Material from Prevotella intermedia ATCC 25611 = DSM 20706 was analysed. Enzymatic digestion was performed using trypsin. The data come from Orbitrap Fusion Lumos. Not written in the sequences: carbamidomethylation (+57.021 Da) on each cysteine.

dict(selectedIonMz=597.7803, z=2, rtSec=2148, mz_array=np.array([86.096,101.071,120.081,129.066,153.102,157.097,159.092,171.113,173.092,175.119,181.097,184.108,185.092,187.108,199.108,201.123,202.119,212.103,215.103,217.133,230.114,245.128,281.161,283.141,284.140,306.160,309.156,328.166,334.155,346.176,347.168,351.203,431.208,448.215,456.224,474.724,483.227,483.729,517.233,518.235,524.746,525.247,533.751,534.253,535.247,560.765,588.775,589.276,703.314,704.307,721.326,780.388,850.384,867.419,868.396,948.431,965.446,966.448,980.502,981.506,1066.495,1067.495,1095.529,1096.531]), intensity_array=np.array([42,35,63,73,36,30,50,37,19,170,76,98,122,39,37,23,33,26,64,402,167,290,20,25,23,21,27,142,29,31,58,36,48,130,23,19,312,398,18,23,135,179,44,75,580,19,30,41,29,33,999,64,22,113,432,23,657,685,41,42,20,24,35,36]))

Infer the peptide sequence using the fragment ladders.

For precursor m/z 597.7803 and charge 2+: neutral mass 1193.546 Da.

Stepping through the y ions from the C-terminus, beginning from water plus a proton (19.018):
y1 175.119: +156.101 = R
y3 347.168: +172.049 = a gap that fits D + G (order open)
y4 448.215: +101.047 = T
y5 535.247: +87.032 = S
y6 721.326: +186.079 = W
y7 868.396: +147.070 = F
y8 965.446: +97.050 = P
y9 1066.495: +101.049 = T
How far from the last y ion to MH+? 128.06 = a gap that fits Q, or A + G (order open)

From a start of one proton (1.007), the b ions read from the N-terminal end:
b 129.066: +128.059 = a gap that fits Q, or A + G (order open)
b 230.114: +101.048 = T

Partial sequence: [128.059 Da]TPFWST[172.049 Da]R.

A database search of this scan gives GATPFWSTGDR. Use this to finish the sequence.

GA accounts for the 128.059 gap (calc. 128.059).
GD accounts for the 172.049 gap (calc. 172.048).
Whole peptide: calculated 1193.547 Da, measured 1193.546.

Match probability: 0.99
Fragment ions: 101.071: a2, 120.081: immonium F, 129.066: b2, 159.092: immonium W, 171.113: TP-CO internal, 173.092: AT internal, 175.119: y1, 181.097: TP-H2O internal, 199.108: TP internal, 202.119: a3, 212.103: b3-H2O, 217.133: PF-CO internal, 230.114: b3, 245.128: PF internal, 306.160: FW-CO internal, 309.156: b4-H2O, 328.166: TPF-H2O internal, 334.155: FW internal, 346.176: TPF internal, 347.168: y3, 431.208: PFW internal, 448.215: y4, 456.224: b5-H2O, 483.227: y8++, 517.233: y5-H2O, 524.746: y9-H2O++, 533.751: y9++, 535.247: y5, 588.775: p-H2O++, 589.276: p-H2O++ M+1, 703.314: y6-H2O, 721.326: y6, 850.384: y7-H2O, 868.396: y7, 965.446: y8, 966.448: y8 M+1, 1066.495: y9, 1067.495: y9 M+1
Likely also present: VDLSSENVGFK, charge 2, m/z 597.80; its peaks: 215.103: b2, 351.203: y3, 780.388: y7, 867.419: y8, 980.502: y9, 1095.529: y10